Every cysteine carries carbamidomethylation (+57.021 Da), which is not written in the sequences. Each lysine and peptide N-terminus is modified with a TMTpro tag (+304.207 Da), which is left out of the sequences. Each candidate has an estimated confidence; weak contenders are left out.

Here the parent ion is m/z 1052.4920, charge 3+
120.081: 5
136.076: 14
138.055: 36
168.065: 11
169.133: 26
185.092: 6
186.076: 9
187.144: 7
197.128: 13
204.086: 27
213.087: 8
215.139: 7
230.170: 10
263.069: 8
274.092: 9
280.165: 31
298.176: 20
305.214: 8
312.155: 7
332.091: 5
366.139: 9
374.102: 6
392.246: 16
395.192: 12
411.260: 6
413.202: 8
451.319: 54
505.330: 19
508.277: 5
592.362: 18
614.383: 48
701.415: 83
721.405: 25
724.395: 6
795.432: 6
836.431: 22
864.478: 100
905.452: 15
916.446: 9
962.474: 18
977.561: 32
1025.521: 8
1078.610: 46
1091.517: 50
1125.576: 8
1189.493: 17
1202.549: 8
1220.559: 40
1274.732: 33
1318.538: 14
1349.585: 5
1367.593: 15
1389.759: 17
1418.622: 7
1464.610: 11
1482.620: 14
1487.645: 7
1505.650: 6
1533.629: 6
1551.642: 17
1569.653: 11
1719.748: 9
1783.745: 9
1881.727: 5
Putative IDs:
* SLSEDS[Phospho]GEEM[Oxidation]DSVDPVTLYSYK | 0.99
Calculated mass: 3154.4438 Da
Intensity explained: 78%
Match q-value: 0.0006
Protein: Inter-alpha-trypsin inhibitor heavy chain 2 (Itih2, A0A8I5ZVC4)
Protein positions: 59-80
Taxon: Rattus norvegicus
Order not fixed by the main ion series: S6-E8, M10-V13, P15-V16
Peak labels: y1 = 451.319 | y2 = 614.383 | y3 = 701.415 | y4 = 864.478 | y5 = 977.561 | y6 = 1078.610 | y8 = 1274.732 | y9 = 1389.759 | b1 = 392.246 | b2 = 505.330 | b3 = 592.362 | b4 = 721.405 | b5 = 836.431 | b8 = 1189.493 | b9 = 1318.538 | b14 = 1881.727 | b6-H3PO4 = 905.452 | b7-H3PO4 = 962.474 | b8-H3PO4 = 1091.517 | b9-H3PO4 = 1220.559 | b10-H3PO4 = 1367.593 | b11-H3PO4 = 1482.620 | b12-H3PO4 = 1569.653 | b14-H3PO4 = 1783.745 | internal PV-CO = 169.133 | internal DP-CO = 185.092 | internal TL-CO = 187.144 | internal PV = 197.128 | internal DP = 213.087 | internal TL = 215.139 | internal M[Oxidation]D = 263.069 | internal PVT-H2O = 280.165 | internal PVT = 298.176 | internal VDP = 312.155 | internal PVTL = 411.260 | internal DPVT = 413.202 | imm Y = 136.076 | whole tag = 305.214

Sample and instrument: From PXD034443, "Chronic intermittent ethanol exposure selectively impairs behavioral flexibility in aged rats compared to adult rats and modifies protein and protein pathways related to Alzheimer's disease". Organism(s): Rattus norvegicus. Recorded for this sample: material: hippocampus; time: young adult (8 weeks old at start); extract: phosphopeptide enrichment; tmt mix: ethanol gavage and water gavage rats; fraction: 10. Proteins were proteolysed with trypsin. Data acquired on Q Exactive HF.